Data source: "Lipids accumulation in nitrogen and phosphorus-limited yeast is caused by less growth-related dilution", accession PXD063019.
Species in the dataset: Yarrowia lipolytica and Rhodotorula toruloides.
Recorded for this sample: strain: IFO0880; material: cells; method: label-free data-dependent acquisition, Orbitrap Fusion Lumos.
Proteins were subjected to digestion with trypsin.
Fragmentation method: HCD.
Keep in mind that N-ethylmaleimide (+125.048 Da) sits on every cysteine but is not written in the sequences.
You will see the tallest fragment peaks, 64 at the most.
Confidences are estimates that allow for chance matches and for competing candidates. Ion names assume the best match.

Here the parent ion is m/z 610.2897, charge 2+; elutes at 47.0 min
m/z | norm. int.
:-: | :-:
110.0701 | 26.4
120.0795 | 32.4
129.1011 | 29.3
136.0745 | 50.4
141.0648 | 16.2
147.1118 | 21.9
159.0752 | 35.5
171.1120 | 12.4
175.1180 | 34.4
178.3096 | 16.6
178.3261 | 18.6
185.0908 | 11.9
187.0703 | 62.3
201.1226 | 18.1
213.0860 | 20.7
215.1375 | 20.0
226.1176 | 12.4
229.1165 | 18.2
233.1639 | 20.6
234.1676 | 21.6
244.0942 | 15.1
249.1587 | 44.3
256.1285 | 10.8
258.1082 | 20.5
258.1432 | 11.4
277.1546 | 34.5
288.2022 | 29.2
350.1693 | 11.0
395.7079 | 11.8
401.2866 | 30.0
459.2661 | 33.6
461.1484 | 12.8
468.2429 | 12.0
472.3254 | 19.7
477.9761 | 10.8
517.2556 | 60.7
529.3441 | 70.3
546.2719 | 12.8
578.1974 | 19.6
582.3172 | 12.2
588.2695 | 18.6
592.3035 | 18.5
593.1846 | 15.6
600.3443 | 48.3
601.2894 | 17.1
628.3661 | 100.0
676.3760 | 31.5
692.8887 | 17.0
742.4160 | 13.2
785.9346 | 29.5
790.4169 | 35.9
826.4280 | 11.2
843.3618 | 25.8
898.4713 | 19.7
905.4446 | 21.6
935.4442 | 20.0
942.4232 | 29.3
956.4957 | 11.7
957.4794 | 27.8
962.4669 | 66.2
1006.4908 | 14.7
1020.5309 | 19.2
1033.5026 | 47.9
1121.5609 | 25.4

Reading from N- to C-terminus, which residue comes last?
R, that is, arginine.

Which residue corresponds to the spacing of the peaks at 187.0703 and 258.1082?
The difference is 71.0379, which corresponds to alanine (A), residue mass 71.0371.

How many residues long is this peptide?
12 residues in total.

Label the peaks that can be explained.
175.1180,y1 +R
288.2022,y2 +L
401.2866,y3 +L
472.3254,y4 +A
529.3441,y5 +G
676.3760,y6 +M[Oxidation]
790.4169,y7 +N
395.7079,y7(2+)
905.4446,y8 +D
962.4669,y9 +G
1033.5026,y10 +A
517.2556,y10(2+)
187.0703,b2 +GE
258.1082,b3 +A
898.4713,y9-CH4SO
159.0752,a2
601.2894,precursor-H2O(2+)

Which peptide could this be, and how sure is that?
GEAGDNM[Oxidation]GALLR
Probability: 99%

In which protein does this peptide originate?
Elongation factor Tu (FGENESH: predicted gene_8.421, A0A0K3CJK3, Rhodotorula toruloides), residues 334 to 345; number of other genes with the same peptide: 3.

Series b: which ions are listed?
b2 and b3.

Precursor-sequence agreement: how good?
The computed m/z is 610.2904; the error is therefore -1.2 ppm.

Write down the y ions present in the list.
y1, y2, y3, y4, y5, y6, y7, y8, y9 and y10.